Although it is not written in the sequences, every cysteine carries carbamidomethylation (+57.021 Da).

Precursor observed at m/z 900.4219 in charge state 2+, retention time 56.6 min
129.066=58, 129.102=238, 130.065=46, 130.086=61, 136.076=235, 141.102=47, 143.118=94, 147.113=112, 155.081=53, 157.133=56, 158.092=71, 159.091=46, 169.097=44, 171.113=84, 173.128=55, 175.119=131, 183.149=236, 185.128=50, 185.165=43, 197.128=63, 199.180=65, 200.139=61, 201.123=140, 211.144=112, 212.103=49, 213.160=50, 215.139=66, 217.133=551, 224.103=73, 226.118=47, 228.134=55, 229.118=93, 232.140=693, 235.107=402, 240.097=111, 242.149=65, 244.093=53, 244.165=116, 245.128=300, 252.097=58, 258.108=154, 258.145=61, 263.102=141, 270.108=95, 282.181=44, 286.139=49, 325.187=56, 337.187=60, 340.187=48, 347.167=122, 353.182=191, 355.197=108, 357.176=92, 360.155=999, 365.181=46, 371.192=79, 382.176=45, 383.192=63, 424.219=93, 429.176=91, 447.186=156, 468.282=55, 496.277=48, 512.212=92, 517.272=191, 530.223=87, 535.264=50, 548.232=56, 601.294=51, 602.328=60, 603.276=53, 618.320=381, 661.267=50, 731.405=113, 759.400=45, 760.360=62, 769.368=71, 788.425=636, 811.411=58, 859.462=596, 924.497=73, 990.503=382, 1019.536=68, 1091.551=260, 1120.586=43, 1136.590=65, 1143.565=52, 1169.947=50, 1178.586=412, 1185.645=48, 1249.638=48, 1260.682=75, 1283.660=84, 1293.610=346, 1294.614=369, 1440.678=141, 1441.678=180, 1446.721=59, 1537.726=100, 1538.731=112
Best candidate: unidentified
Measured neutral mass: 1798.829 Da

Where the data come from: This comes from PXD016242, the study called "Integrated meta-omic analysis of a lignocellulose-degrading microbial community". Experimental condition: organism: SEM1b microbial consortium (Ruminiclostridium thermocellum, Coprothermobacter proteolyticus, Methanothermobacter thermautotrophicus and others); material: cells from culture; medium: spruce cellulose medium; time: 13 h. The enzyme used for digestion was trypsin. Acquisition details: instrument Q Exactive, fragmentation HCD.